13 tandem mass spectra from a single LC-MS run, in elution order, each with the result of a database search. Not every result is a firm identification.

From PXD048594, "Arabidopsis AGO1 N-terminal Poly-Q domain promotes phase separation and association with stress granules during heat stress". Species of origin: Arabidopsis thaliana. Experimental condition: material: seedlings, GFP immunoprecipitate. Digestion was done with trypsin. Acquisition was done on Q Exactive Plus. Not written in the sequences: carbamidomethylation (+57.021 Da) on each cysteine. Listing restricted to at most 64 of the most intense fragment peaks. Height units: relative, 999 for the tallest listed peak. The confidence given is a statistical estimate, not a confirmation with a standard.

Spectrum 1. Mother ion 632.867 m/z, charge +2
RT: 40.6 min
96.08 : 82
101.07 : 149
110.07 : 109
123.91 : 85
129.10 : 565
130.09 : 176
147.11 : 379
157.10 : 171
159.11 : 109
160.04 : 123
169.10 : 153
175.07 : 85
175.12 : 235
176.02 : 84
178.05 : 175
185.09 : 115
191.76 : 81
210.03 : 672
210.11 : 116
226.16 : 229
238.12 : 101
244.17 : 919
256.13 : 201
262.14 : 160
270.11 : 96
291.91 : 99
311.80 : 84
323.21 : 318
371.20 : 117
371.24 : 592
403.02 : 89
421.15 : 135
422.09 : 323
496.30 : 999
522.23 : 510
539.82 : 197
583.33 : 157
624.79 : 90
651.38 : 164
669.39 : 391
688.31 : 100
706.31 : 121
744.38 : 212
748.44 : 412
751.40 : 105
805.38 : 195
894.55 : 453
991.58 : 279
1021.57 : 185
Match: VSSPPKPVSAAPK - 98%
Matched peaks: 147.11 (y1+); 244.17 (y2+); 669.39 (y7+); 894.55 (y9+); 991.58 (y10+); 496.30 (y10++); 539.82 (y11++); 583.33 (y12++); 371.20 (b4+); 1021.57 (b11+); 129.10 (y1-H2O+); 130.09 (y1-NH3+); 226.16 (y2-H2O+); 651.38 (y7-H2O+); 169.10 (b2-H2O+); 256.13 (b3-H2O+); 159.11 (a2+); 157.10 (internal SP-CO); 175.07 (internal SS); 185.09 (internal SP); 323.21 (internal PPK)

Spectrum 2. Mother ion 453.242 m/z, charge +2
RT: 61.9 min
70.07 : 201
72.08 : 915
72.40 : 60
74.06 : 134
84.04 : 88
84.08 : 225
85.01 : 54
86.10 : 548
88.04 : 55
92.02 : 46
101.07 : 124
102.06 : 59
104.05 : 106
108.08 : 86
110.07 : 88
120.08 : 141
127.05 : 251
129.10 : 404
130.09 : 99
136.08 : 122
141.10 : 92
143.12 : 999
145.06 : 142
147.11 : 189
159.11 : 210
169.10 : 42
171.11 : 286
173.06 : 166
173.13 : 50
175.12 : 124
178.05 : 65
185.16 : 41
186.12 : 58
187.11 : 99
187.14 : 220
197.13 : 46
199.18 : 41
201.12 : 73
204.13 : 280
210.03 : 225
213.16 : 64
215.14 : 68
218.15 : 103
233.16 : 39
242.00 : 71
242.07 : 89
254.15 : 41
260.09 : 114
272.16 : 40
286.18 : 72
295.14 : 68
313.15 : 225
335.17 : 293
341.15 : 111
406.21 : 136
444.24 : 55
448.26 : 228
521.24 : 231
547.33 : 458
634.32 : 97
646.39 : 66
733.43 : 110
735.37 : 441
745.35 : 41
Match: GDSVVLMGK - 98%
Matched peaks: 147.11 (y1+); 204.13 (y2+); 335.17 (y3+); 448.26 (y4+); 547.33 (y5+); 646.39 (y6+); 733.43 (y7+); 173.06 (b2+); 260.09 (b3+); 129.10 (y1-H2O+); 130.09 (y1-NH3+); 186.12 (y2-H2O+); 187.11 (y2-NH3+); 341.15 (b4-H2O+); 145.06 (a2+); 444.24 (precursor-H2O++); 286.18 (internal SVV); 72.08 (Imm-V); 84.08 (Imm-K-NH3); 86.10 (Imm-L/I); 88.04 (Imm-D); 104.05 (Imm-M)
Likely co-fragmented peptide: AVTLDGMAK [z=2] - 171.11 (b2+); 218.15 (y2+); 272.16 (b3+); 406.21 (y4+); 521.24 (y5+); 634.32 (y6+); 735.37 (y7+)

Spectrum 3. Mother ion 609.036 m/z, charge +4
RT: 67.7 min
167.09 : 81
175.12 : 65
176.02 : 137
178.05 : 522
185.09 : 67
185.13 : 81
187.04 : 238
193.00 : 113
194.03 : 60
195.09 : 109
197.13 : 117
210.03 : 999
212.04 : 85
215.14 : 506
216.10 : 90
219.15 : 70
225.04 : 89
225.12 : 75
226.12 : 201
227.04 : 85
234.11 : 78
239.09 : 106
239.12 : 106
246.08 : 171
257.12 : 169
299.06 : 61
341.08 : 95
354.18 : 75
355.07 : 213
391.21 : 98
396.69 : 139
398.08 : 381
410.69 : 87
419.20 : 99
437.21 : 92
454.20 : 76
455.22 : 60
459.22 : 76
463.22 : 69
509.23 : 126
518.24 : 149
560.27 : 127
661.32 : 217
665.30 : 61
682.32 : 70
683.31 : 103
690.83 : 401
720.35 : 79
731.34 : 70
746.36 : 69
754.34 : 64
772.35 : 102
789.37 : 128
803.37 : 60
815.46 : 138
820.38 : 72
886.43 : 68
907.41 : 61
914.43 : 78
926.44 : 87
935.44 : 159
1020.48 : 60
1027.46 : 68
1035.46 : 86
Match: ELGHYTHSQPQQTHQTTTTTH - 99%
Matched peaks: 257.12 (y2+); 459.22 (y4+); 560.27 (y5+); 661.32 (y6+); 789.37 (y7+); 926.44 (y8+); 690.83 (y12++); 437.21 (b4+); 239.12 (y2-H2O+); 772.35 (y7-NH3+); 682.32 (y12-NH3++); 225.12 (b2-H2O+); 419.20 (b4-H2O+); 683.31 (b6-H2O+); 820.38 (b7-H2O+); 410.69 (b7-H2O++); 907.41 (b8-H2O+); 454.20 (b8-H2O++); 1035.46 (b9-H2O+); 518.24 (b9-H2O++); 215.14 (a2+); 354.18 (internal QPQ); 720.35 (internal PQQTHQ)

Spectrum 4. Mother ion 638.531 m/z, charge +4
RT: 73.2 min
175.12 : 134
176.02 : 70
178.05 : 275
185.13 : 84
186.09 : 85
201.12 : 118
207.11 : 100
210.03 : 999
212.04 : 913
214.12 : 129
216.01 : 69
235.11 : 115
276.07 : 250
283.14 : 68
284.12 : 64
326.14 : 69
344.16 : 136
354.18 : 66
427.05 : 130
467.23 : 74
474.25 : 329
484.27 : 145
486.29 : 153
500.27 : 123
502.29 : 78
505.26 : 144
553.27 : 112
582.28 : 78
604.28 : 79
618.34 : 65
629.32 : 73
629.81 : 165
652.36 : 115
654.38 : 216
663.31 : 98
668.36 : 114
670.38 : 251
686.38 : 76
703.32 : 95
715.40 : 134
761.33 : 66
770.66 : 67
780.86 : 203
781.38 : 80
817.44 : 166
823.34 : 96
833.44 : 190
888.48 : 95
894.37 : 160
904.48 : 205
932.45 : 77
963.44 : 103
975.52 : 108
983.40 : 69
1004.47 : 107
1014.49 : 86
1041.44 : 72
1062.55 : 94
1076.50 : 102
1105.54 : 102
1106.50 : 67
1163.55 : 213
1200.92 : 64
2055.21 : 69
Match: LAEDRQGEMEEDTDTKNDPMAR - 90%
Matched peaks: 175.12 (y1+); 474.25 (y4+); 703.32 (y6+); 761.33 (y13++); 185.13 (b2+)

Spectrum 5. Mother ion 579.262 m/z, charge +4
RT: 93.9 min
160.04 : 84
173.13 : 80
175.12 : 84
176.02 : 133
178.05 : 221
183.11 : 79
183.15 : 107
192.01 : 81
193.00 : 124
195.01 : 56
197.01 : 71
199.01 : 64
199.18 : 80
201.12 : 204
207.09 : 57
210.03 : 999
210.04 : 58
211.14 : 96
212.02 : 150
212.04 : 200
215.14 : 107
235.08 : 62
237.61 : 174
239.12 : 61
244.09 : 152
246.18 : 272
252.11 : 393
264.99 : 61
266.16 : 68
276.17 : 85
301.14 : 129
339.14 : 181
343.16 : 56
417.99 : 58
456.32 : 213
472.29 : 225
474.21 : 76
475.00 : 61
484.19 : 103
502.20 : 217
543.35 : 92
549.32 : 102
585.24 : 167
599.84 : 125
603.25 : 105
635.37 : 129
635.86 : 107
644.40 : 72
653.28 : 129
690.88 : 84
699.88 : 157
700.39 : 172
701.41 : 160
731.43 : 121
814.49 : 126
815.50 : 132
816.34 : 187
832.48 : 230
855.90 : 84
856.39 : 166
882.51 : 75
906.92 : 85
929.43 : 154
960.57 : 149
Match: no reliable match

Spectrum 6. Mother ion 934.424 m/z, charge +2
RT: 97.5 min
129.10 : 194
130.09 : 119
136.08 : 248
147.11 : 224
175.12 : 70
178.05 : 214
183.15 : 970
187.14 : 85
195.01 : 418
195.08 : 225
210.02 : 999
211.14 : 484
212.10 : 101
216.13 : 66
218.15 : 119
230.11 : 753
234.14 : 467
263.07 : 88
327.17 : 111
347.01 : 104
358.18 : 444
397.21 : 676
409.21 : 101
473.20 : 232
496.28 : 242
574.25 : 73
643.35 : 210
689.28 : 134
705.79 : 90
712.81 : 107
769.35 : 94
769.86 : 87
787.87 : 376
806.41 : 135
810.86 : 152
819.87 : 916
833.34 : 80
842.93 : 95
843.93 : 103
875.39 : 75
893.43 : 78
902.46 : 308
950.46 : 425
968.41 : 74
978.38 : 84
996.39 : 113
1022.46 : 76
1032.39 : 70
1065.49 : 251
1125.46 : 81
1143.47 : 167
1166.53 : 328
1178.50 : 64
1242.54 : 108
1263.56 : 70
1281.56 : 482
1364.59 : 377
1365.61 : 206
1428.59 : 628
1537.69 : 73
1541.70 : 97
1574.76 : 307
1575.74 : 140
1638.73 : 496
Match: no confident match

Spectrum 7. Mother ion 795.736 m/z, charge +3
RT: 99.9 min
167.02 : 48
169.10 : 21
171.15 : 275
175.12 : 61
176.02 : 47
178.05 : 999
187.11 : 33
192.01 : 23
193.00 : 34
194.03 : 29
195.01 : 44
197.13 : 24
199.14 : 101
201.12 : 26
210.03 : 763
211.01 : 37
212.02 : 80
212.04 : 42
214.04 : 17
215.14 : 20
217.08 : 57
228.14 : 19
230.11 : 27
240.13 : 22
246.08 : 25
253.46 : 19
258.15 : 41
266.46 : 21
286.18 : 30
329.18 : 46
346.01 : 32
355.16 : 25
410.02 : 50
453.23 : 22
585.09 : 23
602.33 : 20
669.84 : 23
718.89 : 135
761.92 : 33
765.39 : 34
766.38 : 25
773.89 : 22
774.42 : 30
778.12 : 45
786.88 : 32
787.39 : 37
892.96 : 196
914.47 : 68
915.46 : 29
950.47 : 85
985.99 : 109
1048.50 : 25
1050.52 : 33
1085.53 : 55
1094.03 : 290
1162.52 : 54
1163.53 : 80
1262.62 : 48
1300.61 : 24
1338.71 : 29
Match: VVSEADGYQPHLIAPEQGYRR - 90%
Matched peaks: 175.12 (y1+); 453.23 (y7++); 718.89 (y12++); 892.96 (y15++); 950.47 (y16++); 985.99 (y17++); 1050.52 (y18++); 1094.03 (y19++); 199.14 (b2+); 286.18 (b3+); 774.42 (y13-NH3++); 1085.53 (y19-NH3++); 171.15 (a2+); 355.16 (internal PEQ)

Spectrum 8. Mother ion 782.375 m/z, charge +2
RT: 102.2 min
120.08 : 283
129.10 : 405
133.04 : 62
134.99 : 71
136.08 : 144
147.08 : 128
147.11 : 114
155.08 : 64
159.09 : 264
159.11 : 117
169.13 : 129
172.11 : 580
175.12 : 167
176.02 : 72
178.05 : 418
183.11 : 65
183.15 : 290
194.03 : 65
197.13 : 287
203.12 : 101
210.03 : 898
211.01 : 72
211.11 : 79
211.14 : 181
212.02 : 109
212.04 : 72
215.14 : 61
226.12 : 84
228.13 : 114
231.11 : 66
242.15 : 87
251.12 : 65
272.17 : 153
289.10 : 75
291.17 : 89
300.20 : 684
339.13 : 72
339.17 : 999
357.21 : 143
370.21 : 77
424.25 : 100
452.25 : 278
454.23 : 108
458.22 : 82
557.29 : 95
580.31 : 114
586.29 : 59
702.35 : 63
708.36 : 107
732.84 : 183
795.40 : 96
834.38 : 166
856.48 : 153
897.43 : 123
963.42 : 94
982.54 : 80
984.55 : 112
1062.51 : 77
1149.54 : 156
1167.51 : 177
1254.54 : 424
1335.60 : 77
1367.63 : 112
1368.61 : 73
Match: no confident match

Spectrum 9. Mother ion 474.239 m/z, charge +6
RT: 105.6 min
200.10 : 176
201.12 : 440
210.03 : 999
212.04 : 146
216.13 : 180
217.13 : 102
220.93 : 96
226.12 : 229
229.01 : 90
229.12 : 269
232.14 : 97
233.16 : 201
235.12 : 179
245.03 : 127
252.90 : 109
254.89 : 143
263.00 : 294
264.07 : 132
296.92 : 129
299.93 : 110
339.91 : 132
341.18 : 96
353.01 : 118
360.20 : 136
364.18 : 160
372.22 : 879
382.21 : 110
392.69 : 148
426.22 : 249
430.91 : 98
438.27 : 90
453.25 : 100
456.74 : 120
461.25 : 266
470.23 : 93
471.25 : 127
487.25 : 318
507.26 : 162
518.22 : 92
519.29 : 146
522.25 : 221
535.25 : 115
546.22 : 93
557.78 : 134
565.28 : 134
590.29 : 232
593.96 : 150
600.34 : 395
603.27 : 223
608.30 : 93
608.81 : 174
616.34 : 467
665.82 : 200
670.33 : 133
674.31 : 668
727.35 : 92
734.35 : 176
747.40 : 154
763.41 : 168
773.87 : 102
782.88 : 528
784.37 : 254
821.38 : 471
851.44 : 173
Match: AQDVKQYDISKPHDTTTKGHETQGR - 99%
Matched peaks: 232.14 (y2+); 360.20 (y3+); 461.25 (y4+); 590.29 (y5+); 727.35 (y6+); 364.18 (y6++); 784.37 (y7+); 392.69 (y7++); 456.74 (y8++); 507.26 (y9++); 557.78 (y10++); 608.30 (y11++); 665.82 (y12++); 734.35 (y13++); 782.88 (y14++); 522.25 (y14+++); 593.96 (y16+++); 200.10 (b2+); 426.22 (b11+++); 773.87 (y14-H2O++); 471.25 (internal QDVK); 519.29 (internal VKQY); 535.25 (internal KQYD)

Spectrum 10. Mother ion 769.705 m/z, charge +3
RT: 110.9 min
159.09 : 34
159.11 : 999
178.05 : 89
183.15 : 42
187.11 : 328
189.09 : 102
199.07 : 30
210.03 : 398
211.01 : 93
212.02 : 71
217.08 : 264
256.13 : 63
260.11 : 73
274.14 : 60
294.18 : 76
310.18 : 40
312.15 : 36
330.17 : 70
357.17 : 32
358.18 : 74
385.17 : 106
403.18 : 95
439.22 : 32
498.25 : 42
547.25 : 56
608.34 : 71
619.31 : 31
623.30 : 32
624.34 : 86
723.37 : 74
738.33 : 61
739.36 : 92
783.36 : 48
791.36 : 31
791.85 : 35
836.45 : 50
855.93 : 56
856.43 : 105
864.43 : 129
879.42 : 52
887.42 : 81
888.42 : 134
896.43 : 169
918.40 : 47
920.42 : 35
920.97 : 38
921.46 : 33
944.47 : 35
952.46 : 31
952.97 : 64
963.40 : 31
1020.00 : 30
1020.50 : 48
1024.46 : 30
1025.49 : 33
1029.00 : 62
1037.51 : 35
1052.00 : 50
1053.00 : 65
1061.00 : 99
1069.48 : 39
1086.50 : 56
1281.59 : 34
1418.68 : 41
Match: none found

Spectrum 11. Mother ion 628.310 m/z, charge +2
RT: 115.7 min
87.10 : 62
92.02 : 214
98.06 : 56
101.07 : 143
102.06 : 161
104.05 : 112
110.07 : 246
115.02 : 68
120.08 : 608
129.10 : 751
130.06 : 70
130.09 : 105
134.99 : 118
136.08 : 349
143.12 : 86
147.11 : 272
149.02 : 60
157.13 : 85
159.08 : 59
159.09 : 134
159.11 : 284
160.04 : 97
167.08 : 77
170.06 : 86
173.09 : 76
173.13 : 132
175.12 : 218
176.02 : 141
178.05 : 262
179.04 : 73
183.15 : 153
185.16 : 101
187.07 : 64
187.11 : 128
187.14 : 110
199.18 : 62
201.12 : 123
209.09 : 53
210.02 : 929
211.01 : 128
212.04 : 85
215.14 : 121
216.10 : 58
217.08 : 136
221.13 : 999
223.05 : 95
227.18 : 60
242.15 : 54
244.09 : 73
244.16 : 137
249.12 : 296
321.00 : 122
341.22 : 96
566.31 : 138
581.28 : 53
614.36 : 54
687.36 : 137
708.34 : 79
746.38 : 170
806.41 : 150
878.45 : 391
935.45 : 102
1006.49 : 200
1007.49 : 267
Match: TFEPTNPFFR - 60%; alternatively something else - 40%
Matched peaks: 175.12 (y1+); 566.31 (y4+); 878.45 (y7+); 1007.49 (y8+); 249.12 (b2+); 221.13 (a2+); 102.06 (Imm-E); 120.08 (Imm-F)

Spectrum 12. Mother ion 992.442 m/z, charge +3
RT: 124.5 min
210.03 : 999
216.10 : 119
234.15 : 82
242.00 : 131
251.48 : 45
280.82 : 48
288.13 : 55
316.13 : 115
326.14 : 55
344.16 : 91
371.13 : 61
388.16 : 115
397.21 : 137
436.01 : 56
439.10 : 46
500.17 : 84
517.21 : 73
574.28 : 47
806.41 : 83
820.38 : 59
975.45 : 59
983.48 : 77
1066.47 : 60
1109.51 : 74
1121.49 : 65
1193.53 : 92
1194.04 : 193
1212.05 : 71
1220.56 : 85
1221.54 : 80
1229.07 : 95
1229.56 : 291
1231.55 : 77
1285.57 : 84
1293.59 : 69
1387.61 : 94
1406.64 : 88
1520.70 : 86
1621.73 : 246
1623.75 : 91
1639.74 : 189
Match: unidentified

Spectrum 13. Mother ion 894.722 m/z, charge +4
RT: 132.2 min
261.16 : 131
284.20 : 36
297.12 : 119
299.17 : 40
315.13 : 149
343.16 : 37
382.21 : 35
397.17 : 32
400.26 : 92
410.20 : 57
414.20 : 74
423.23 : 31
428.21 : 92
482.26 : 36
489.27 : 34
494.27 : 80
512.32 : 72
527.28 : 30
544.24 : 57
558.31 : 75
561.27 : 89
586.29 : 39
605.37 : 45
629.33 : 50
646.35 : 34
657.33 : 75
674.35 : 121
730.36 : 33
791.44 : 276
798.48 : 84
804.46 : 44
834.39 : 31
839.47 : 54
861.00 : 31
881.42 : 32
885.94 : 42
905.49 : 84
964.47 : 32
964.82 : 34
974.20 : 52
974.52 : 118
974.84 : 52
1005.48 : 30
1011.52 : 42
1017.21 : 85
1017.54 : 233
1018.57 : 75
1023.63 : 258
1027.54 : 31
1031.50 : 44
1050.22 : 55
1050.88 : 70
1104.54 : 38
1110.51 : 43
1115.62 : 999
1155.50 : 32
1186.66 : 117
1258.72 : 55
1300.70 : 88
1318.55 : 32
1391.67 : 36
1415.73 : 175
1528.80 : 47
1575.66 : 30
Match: EANLVEGMSEPSGLKPTDLPSVDSVPKPSIIVNR - 90%
Matched peaks: 798.48 (y7+); 1023.63 (y9+); 512.32 (y9++); 605.37 (y11++); 804.46 (y15++); 861.00 (y16++); 646.35 (y18+++); 1258.72 (y24++); 839.47 (y24+++); 974.20 (y28+++); 1017.21 (y29+++); 1050.22 (y30+++); 315.13 (b3+); 428.21 (b4+); 527.28 (b5+); 297.12 (b3-H2O+); 410.20 (b4-H2O+); 299.17 (internal ANL); 1017.54 (y29+++ isotope)